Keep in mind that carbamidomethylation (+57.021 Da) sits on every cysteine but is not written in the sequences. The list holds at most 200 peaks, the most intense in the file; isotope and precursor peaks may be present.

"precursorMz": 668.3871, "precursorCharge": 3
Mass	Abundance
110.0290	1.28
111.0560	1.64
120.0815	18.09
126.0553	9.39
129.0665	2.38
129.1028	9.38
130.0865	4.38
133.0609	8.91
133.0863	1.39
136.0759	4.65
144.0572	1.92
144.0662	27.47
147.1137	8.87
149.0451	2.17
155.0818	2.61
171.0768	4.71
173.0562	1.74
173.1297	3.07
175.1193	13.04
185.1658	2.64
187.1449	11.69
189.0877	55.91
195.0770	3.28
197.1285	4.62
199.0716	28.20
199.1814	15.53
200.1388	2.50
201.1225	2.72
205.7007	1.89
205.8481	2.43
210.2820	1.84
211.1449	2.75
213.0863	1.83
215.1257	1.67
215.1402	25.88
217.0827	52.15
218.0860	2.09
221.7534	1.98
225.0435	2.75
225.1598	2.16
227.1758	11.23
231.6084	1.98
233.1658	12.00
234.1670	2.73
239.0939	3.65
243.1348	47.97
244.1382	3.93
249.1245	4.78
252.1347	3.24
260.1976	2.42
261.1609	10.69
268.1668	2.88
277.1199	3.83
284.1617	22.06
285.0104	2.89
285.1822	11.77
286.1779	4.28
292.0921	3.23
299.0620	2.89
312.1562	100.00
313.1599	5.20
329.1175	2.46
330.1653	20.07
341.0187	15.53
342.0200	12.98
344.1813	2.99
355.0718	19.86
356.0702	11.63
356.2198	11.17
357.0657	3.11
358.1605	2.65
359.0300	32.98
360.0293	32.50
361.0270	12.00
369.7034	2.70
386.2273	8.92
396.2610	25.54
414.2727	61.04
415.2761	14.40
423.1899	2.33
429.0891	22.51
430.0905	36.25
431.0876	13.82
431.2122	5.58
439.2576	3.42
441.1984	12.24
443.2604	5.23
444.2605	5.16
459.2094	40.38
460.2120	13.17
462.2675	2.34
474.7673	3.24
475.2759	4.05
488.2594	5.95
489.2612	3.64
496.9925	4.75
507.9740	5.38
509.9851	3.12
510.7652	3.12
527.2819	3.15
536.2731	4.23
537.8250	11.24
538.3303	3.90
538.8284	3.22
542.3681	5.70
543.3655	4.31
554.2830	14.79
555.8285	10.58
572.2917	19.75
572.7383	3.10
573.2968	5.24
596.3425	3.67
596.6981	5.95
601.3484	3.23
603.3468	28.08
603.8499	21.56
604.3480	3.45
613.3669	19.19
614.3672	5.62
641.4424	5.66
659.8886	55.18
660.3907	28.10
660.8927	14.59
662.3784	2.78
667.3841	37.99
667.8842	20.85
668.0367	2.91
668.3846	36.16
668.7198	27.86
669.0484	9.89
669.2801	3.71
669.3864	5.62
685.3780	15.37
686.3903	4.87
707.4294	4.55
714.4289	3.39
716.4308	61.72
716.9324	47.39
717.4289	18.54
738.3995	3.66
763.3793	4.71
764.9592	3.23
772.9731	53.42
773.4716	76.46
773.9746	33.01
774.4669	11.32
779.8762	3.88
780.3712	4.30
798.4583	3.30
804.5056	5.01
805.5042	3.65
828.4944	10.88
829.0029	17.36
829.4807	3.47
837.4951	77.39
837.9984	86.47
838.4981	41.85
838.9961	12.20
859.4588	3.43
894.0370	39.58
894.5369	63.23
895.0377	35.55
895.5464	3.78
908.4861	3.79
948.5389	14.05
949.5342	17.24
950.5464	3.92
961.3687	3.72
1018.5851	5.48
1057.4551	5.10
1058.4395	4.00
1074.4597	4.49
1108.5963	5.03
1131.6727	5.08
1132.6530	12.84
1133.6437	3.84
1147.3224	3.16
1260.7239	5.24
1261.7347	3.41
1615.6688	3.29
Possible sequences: {"DTLELLLMNRYVKPGLK": "secure, 99%"}
Modifications: none | Chemical formula: C91H155N23O25S | Share of listed intensity explained: 67% | Bonds covered: 13 of 16 | Source protein: Ankyrin repeat domain-containing protein 49 (ANKRD49, Q8WVL7) | Position in protein: 189-205 | Taxon: Homo sapiens | Stretches of unproven order: D1-T2, N9-R10, P14-G15
Labelled peaks: 147.1137 is y1; 260.1976 is y2; 414.2727 is y4; 542.3681 is y5; 641.4424 is y6; 804.5056 is y7; 537.8250 is y9^2+; 603.3468 is y10^2+; 659.8886 is y11^2+; 716.4308 is y12^2+; 772.9731 is y13^2+; 837.4951 is y14^2+; 894.0370 is y15^2+; 217.0827 is b2; 330.1653 is b3; 459.2094 is b4; 572.2917 is b5; 685.3780 is b6; 798.4583 is b7; 129.1028 is y1-18; 130.0865 is y1-17; 396.2610 is y4-18; 828.4944 is y14-18^2+; 199.0716 is b2-18; 312.1562 is b3-18; 441.1984 is b4-18; 554.2830 is b5-18; 189.0877 is a2; 431.2122 is a4; 662.3784 is prec-18^3+; 668.3846 is prec^3+; 155.0818 is int. PG; 187.1449 is int. TL-28; 197.1285 is int. TL-18; 199.1814 is int. LL-28; 215.1402 is int. TL; 227.1758 is int. LL; 243.1348 is int. LE; 268.1668 is int. PGL; 344.1813 is int. TLE; 356.2198 is int. LEL; 136.0759 is Y immonium; 218.0860 is b2 iso1; 244.1382 is int. LE iso1; 313.1599 is b3-18 iso1; 415.2761 is y4 iso1; 460.2120 is b4 iso1; 538.3303 is y9^2+ iso1; 538.8284 is y9^2+ iso2; 573.2968 is b5 iso1; 603.8499 is y10^2+ iso1; 604.3480 is y10^2+ iso2; 660.3907 is y11^2+ iso1; 660.8927 is y11^2+ iso2; 668.7198 is prec^3+ iso1; 669.0484 is prec^3+ iso2; 669.3864 is prec^3+ iso3; 716.9324 is y12^2+ iso1; 717.4289 is y12^2+ iso2; 773.4716 is y13^2+ iso1; 773.9746 is y13^2+ iso2; 805.5042 is y7 iso1; 829.0029 is y14-18^2+ iso1; 837.9984 is y14^2+ iso1; 838.4981 is y14^2+ iso2; 838.9961 is y14^2+ iso3; 894.5369 is y15^2+ iso1; 895.0377 is y15^2+ iso2; 895.5464 is y15^2+ iso3

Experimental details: The analysed material came from Homo sapiens. The protein sample was treated with trypsin for digestion. Fragmentation: HCD.